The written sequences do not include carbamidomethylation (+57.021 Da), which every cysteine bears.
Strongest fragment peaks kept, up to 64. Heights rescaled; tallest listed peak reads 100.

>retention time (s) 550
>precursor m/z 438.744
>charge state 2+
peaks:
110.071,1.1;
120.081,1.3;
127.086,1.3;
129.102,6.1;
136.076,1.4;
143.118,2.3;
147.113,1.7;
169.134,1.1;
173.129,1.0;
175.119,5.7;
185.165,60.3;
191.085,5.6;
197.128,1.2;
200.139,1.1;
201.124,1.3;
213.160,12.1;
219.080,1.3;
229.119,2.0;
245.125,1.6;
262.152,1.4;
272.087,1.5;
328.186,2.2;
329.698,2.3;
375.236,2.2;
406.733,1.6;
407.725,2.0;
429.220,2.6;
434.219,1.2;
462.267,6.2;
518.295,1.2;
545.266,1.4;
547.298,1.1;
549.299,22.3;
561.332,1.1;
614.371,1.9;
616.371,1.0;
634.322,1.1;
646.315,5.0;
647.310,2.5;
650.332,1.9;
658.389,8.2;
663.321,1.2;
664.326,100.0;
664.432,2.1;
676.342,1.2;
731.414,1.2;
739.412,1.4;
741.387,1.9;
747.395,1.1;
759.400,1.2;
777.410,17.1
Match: VIDSSLSR 0.65; else VLDSSISR 0.30
The sequence fits with Ile and with Leu.
Observed mass: 875.473 Da
Peak assignments (best match):
ion	m/z
y1	175.119
y2	262.152
y3	375.236
y4	462.267
y5	549.299
y6	664.326
y7	777.410
b2	213.160
b3	328.186
y2-NH3	245.125
y6-H2O	646.315
y7-H2O	759.400
a2	185.165
int SL-CO	173.129
int SL	201.124
int ID	229.119

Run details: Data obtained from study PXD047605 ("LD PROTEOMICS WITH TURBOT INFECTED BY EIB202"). The origin of the sample is Scophthalmus maximus. Sample details: material: liver lipid droplets; time: 48 hours post-injection; treatment: PBS injection (control). Cleaved with trypsin. Tandem mass spectra were obtained on Q Exactive HF by means of HCD fragmentation.